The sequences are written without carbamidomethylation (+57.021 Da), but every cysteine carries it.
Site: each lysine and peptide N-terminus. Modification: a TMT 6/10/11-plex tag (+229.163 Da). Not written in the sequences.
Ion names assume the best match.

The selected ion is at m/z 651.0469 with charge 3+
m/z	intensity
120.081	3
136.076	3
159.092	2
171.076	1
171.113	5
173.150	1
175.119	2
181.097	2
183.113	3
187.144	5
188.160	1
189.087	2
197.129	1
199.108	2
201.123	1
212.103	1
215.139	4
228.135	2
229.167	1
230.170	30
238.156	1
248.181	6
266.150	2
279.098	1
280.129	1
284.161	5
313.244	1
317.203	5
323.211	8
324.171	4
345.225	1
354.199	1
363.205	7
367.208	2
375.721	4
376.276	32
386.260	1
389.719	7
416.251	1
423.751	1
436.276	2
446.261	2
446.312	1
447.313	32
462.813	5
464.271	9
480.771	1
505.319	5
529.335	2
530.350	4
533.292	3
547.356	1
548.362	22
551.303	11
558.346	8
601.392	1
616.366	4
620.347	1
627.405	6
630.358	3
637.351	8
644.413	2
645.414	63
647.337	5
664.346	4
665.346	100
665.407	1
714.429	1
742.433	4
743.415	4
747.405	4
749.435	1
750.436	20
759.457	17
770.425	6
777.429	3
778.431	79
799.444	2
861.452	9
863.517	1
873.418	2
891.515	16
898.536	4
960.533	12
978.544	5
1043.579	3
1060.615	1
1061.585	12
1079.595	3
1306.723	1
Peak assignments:
665.346	b4
778.431	b5
645.414	y4
376.276	y1
447.313	y2
230.170	intact tag
548.362	y3
750.436	a5
759.457	y5
891.515	b6
1061.585	b8-H2O
960.533	b7-H2O
551.303	b3
464.271	b2
637.351	a4
323.211	y4²⁺
627.405	y4-H2O
978.544	b7
171.113	int PT-CO
317.203	b1
187.144	int TL-CO
647.337	b4-H2O
530.350	y3-H2O
742.433	y5-NH3
215.139	int TL
183.113	int IS-H2O
120.081	F immonium
533.292	b3-H2O
1079.595	b8
228.135	int NI
199.108	int PT
181.097	int PT-H2O
189.087	int ST
436.276	a2
446.261	b2-H2O
1060.615	y8
212.103	int NP
197.129	int TL-H2O
171.076	int ST-H2O
201.123	int IS
1306.723	b10
863.517	a6
Rank 1: SFSNIISTLNPTAK
Confidence in the match: confident, 99%
Monoisotopic mass: 1950.1192 Da | Error: -0.2 ppm | Bond coverage: 13 of 13 | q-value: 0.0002 | Protein: Glutaminyl-peptide cyclotransferase (QPCT, Q16769) | Protein positions: 119-132 | Organism: Homo sapiens | Measured neutral mass: 1950.119 Da | Order taken from the database: none

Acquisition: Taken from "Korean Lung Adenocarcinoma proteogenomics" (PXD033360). Source organism: Homo sapiens. Sample conditions: material: lung tissue; clinical group: never-smoker lung adenocarcinoma without EGFR or ALK alteration; extract: tryptic peptides, high-pH reversed-phase fraction, global proteome; fraction: 3. Proteolytic enzyme: trypsin. Recorded with HCD fragmentation (instrument: Q Exactive).